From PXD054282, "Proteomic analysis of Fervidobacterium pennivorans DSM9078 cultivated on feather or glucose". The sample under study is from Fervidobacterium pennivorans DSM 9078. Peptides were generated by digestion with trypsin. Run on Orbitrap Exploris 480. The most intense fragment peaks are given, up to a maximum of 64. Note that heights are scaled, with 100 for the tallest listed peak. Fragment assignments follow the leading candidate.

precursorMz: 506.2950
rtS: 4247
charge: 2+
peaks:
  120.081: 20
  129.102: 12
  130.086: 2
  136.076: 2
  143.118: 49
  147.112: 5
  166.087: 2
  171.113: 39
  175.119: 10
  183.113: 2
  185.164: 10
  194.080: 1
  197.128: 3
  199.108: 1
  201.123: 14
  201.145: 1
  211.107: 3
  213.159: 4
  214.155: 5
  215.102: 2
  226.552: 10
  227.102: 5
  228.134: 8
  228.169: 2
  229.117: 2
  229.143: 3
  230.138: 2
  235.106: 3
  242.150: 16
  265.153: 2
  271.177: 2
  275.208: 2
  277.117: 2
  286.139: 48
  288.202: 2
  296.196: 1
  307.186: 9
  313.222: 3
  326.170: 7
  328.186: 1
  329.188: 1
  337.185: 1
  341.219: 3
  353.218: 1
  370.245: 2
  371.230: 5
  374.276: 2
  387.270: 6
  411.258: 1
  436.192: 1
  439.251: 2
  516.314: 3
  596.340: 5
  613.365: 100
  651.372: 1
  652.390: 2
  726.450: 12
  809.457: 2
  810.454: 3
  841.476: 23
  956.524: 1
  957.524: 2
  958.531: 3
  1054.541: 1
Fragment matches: 613.365 y5; 143.118 a2; 286.139 b3; 171.113 b2; 841.476 y7; 201.123 int LD-CO; 726.450 y6; 175.119 y1; 185.164 int VI-CO; 307.186 y5++; 326.170 int DIP; 387.270 y3; 227.102 int PE; 596.340 y5-NH3; 213.159 int VI; 516.314 y4; 229.117 int LD; 439.251 int LDIP; 271.177 y2-NH3; 370.245 y3-NH3; 288.202 y2; 199.108 int PE-CO
First choice: GLDIPEVIR
Certainty: 99%
Lower-ranked matches: none
Modifications: none
Chemical formula: C45H78N12O14
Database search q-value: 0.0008
Protein match: Reverse gyrase (rgy, H9UDK4)
Precursor neutral mass: 1010.575 Da
Order not shown by the fragments: G1-L2